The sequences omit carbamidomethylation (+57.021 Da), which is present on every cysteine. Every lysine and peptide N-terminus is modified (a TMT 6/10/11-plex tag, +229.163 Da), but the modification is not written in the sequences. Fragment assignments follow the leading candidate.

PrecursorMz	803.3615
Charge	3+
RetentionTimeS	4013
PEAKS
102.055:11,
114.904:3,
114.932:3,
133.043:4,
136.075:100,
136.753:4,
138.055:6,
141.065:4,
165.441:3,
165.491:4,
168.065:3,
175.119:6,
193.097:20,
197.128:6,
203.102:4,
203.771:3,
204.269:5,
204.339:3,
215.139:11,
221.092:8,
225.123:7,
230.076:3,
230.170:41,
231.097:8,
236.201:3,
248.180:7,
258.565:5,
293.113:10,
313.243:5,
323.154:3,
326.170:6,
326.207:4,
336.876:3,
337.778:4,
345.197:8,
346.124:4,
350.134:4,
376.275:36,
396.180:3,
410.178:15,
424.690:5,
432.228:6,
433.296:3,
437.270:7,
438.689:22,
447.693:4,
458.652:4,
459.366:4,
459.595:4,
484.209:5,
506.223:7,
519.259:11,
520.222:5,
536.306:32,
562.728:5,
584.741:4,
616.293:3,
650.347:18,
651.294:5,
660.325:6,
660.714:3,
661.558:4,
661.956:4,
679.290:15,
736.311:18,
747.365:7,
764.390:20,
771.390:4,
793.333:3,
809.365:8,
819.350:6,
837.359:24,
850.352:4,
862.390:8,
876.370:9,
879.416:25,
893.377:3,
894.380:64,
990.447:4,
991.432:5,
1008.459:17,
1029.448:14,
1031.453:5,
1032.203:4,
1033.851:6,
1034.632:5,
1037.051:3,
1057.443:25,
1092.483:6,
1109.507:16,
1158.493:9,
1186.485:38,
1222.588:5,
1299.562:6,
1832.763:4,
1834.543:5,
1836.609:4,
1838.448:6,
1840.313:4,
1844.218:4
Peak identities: 376.275 -> y1 +K; 536.306 -> y2 +C; 650.347 -> y3 +N; 764.390 -> y4 +N; 879.416 -> y5 +D; 1008.459 -> y6 +E; 1109.507 -> y7 +T; 1222.588 -> y8 +L; 345.197 -> b1 +D; 432.228 -> b2 +S; 519.259 -> b3 +S; 679.290 -> b4 +C; 736.311 -> b5 +G; 837.359 -> b6 +T; 894.380 -> b7 +G; 1057.443 -> b8 +Y; 1186.485 -> b9 +E; 1299.562 -> b10 +L; 747.365 -> y4-NH3; 862.390 -> y5-NH3; 990.447 -> y6-H2O; 991.432 -> y6-NH3; 1092.483 -> y7-NH3; 819.350 -> b6-H2O; 876.370 -> b7-H2O; 651.294 -> a4; 809.365 -> a6; 1029.448 -> a8; 1158.493 -> a9; 193.097 -> internal-GY-CO; 197.128 -> internal-LT-H2O; 203.102 -> internal-TE-CO; 215.139 -> internal-LT; 221.092 -> internal-GY; 230.076 -> internal-DN; 231.097 -> internal-TE; 293.113 -> internal-YE; 346.124 -> internal-TED; 350.134 -> internal-GYE; 102.055 -> immonium E; 133.043 -> immonium C(cam); 136.075 -> immonium Y; 230.170 -> tag ion
Sequence: DSSCGTGYELTEDNNCK
Estimated confidence: very strong
Error: -1.9 ppm
Explained intensity: 72%
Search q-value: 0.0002
Taxon: Mus musculus
Neutral mass: 2407.063 Da
Stretches of unproven order: none

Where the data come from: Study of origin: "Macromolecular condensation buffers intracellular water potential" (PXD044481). Derived from Mus musculus. The sample: material: primary lung fibroblasts; tmt channels: control, hypoosmotic, hyperosmotic, low temperature, high temperature (duplicates) mixed in one run. The protease used was trypsin. Spectra were recorded on Q Exactive using HCD fragmentation.